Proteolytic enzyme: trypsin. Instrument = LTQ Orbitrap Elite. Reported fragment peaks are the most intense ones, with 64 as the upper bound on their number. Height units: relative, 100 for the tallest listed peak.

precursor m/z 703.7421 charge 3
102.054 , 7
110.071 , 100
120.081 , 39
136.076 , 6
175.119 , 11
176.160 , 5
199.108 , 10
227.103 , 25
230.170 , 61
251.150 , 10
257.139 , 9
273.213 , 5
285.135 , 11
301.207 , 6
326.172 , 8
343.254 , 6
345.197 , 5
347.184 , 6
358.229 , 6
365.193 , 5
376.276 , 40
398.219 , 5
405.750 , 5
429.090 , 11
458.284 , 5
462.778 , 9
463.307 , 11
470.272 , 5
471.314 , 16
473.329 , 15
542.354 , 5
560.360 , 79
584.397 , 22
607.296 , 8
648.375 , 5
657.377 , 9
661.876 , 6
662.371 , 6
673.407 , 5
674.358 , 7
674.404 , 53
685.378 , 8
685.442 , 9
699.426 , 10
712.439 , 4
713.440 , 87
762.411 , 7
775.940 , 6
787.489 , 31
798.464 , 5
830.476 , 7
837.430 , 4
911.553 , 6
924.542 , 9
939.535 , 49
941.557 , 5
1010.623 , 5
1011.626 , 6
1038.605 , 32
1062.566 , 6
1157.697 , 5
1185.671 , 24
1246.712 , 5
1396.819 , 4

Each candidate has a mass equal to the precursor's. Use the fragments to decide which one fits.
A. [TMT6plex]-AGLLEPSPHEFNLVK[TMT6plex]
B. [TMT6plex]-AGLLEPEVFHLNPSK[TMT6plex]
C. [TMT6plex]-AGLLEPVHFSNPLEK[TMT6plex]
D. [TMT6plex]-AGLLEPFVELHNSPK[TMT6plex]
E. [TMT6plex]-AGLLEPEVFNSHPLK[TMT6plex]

Option: B; peptide: [TMT6plex]-AGLLEPEVFHLNPSK[TMT6plex]. b and y ions with a match: 6 for A, 16 for B, 6 for C, 12 for D and 13 for E.

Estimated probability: 99%
Fragment annotation:
m/z 110.071: imm H
m/z 713.440: b5+
m/z 560.360: y3+
m/z 230.170: tag ion
m/z 674.404: y4+
m/z 939.535: b7+
m/z 376.276: y1+
m/z 120.081: imm F
m/z 1038.605: b8+
m/z 787.489: y5+
m/z 227.103: int EP
m/z 1185.671: b9+
m/z 584.397: b4+
m/z 471.314: b3+
m/z 285.135: int FH
m/z 463.307: y2+
m/z 199.108: int EP-CO
m/z 251.150: int HL
m/z 657.377: y4-NH3+
m/z 462.778: y6++
m/z 685.442: a5+
m/z 257.139: int FH-CO
m/z 924.542: y6+
m/z 326.172: int PEV
m/z 102.054: imm E
m/z 301.207: b1+
m/z 661.876: b10++
m/z 358.229: b2+
m/z 273.213: a1+
m/z 365.193: int HLN
m/z 398.219: int FHL
m/z 542.354: y3-H2O+